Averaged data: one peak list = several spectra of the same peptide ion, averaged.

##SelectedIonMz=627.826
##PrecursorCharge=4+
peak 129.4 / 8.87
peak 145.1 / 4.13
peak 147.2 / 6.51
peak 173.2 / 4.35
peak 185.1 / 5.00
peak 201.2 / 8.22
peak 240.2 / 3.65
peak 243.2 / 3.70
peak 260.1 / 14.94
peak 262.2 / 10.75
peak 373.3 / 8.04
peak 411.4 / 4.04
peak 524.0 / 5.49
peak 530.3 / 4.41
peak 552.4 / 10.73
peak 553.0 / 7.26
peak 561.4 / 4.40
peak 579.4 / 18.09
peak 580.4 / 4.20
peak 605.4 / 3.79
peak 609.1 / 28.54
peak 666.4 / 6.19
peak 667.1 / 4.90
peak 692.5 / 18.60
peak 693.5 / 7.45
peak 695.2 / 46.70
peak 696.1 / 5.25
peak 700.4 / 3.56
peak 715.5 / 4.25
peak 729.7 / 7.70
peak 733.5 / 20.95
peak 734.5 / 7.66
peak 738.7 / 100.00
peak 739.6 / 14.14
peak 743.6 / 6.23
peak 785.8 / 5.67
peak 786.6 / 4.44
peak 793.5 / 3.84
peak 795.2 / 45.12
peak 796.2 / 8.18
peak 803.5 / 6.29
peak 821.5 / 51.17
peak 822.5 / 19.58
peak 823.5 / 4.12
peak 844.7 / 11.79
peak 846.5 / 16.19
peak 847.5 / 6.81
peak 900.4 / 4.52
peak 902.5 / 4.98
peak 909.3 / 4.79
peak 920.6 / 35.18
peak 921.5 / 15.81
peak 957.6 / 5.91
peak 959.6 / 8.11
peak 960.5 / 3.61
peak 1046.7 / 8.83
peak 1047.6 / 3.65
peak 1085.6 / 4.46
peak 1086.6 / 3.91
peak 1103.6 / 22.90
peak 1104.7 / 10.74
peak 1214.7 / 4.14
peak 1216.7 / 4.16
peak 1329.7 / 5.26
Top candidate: KYDTALEVLSGDLGSLLGREEDK [high]
Mods: none
Molecular formula: C108H178N28O40
Intensity explained: 78%
Cleavages seen: 15 of 22
Stretches of unproven order: K1-A5, G18-E21
Assignments: 147.2 y1 | 262.2 y2 | 373.3 y3-H2O | 411.4 b7++ | 524.0 y9++ | 552.4 y10++ | 579.4 b5 | 609.1 y11++ | 666.4 y12++ | 692.5 b6 | 693.5 b6 iso1 | 695.2 y13++ | 715.5 y6-H2O | 733.5 y6 | 734.5 y6 iso1 | 738.7 y14++ | 793.5 a7 | 795.2 y15++ | 803.5 b7-H2O | 821.5 b7 | 822.5 b7 iso1 | 844.7 y16++ | 846.5 y7 | 847.5 y7 iso1 | 902.5 b8-H2O | 909.3 y17++ | 920.6 b8 | 921.5 b8 iso1 | 959.6 y8 | 960.5 y8 iso1 | 1046.7 y9 | 1047.6 y9 iso1 | 1085.6 y10-H2O | 1103.6 y10 | 1104.7 y10 iso1 | 1216.7 y11

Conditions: Derived from Zea mays. The peptide ions were fragmented by HCD. Low-resolution MS/MS; allow 0.5 m/z on fragment masses.